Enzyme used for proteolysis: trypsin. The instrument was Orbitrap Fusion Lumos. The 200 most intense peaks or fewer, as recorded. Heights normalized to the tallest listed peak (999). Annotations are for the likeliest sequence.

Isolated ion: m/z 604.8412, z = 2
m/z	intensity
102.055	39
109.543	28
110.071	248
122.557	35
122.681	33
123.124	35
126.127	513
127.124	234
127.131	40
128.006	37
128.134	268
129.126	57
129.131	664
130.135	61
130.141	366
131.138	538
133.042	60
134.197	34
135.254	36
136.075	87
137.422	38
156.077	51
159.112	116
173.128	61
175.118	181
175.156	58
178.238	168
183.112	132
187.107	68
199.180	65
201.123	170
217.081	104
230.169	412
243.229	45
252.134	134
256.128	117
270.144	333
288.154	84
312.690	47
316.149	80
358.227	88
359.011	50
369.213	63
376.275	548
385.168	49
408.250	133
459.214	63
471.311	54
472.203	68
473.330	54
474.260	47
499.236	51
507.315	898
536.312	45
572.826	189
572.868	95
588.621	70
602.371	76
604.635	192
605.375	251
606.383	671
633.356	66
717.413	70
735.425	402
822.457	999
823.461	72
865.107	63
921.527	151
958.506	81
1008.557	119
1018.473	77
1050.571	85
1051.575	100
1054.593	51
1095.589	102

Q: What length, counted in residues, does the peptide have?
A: Residues: 9.

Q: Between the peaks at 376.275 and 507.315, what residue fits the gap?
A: Gap of 131.040 observed, consistent with residue mass 131.040 for methionine (M).

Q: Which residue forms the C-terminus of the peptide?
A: Lysine, symbol K.

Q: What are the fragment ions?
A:
y1 +K(tmt)	376.275
y2 +M	507.315
y4 +EV	735.425
y5 +S	822.457
y6 +V	921.527
y7 +S	1008.557
y8 +S	1095.589
b2 +IS	201.123
b3 +S	288.154
b5 +VS	474.260
y4-H2O	717.413
b2-H2O	183.112
b3-H2O	270.144
b4-H2O	369.213
a2	173.128
internal SV-CO	159.112
internal SV	187.107
internal SE	217.081
internal VSE	316.149
imm E	102.055
intact tag	230.169
tag reporter	126.127
tag reporter	127.124
tag reporter	127.131
tag reporter	128.134
tag reporter	129.126
tag reporter	129.131
tag reporter	130.135
tag reporter	130.141
tag reporter	131.138
y5 13C	823.461

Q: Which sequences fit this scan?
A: ISSVSEVMK(tmt) [99%]

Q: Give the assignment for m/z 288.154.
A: Ion b3 is the peak at m/z 288.154: the first 3 residues (ISS), charge 1+.

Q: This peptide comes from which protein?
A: MICOS complex subunit MIC60 (IMMT, A0ABI7VZU1), residues 111 to 119.

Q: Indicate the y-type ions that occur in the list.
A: y1, y2, y4, y5, y6, y7 and y8.